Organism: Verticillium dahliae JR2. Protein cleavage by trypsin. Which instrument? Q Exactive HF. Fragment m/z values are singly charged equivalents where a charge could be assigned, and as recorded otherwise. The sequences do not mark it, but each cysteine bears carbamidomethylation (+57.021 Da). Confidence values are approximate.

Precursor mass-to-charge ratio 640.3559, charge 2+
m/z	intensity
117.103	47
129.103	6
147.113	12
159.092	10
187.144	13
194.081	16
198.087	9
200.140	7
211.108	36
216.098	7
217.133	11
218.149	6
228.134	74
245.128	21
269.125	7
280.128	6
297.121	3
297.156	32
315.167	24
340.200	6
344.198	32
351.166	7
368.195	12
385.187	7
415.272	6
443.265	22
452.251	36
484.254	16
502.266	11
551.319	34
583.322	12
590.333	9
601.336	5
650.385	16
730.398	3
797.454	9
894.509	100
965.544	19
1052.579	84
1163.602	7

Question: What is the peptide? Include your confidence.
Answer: VQSAPFVVFSAK, 99%

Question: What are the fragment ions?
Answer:
ion	m/z
y1-H2O	129.103
y1	147.113
int. QS-H2O	198.087
a2	200.140
b2-NH3	211.108
int. QS	216.098
int. PF-CO	217.133
y2	218.149
b2	228.134
int. PF	245.128
b3-H2O	297.156
b3	315.167
int. PFV	344.198
b4-H2O	368.195
int. PFVV	443.265
y4	452.251
y5	551.319
int. PFVVF	590.333
y6	650.385
y7	797.454
y8	894.509
y9	965.544
y10	1052.579
y11-NH3	1163.602